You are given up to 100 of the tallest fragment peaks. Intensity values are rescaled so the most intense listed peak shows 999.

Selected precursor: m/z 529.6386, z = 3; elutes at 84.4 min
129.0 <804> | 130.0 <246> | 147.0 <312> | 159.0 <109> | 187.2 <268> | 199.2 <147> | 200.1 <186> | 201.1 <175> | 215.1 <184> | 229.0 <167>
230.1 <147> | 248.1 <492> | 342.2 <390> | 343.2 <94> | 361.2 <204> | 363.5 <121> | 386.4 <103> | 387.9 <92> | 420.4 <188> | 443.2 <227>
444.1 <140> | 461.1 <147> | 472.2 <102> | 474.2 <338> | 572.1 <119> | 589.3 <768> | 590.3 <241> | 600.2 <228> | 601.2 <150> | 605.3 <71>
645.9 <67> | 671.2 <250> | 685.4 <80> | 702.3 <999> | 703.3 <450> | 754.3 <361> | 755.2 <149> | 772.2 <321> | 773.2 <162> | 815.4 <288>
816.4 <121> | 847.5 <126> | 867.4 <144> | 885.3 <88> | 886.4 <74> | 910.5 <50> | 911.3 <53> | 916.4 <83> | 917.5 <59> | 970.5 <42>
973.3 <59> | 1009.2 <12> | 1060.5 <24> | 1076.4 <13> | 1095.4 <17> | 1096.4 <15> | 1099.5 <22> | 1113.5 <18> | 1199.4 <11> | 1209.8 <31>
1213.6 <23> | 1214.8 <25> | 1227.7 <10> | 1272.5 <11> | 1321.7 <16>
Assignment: AKGVDEATIIDILTK [near certain, 99%]
Modifications: none
Error: +0.8 ppm
Share of listed intensity explained: 68%
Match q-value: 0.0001
Precursor neutral mass: 1585.894 Da
Peak labels: 147.0 is y1, 248.1 is y2, 361.2 is y3, 474.2 is y4, 589.3 is y5, 702.3 is y6, 815.4 is y7, 916.4 is y8, 200.1 is b2, 600.2 is b6, 671.2 is b7, 772.2 is b8, 386.4 is b8++, 885.3 is b9, 1113.5 is b11, 1099.5 is y10-NH3, 1213.6 is y11-H2O, 754.3 is b8-H2O, 867.4 is b9-H2O, 229.0 is a3, 129.0 is y1-H2O or b3++, 443.2 is b9++ or a5, 590.3 is y5 M+1, 703.3 is y6 M+1, 755.2 is b8-H2O M+1, 773.2 is b8 M+1, 816.4 is y7 M+1, 917.5 is y8 M+1

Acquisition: Organism: Xenopus laevis. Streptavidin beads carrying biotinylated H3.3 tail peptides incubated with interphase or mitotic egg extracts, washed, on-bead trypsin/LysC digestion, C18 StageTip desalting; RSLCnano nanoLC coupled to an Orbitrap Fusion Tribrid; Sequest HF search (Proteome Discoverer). Sample conditions: material: egg extract; extract: biotinylated H3.3 N-terminal tail peptide pull-down, streptavidin beads. The protease used was trypsin. Spectra were acquired by HCD fragmentation. MS2 resolution: low (0.5 m/z tolerance).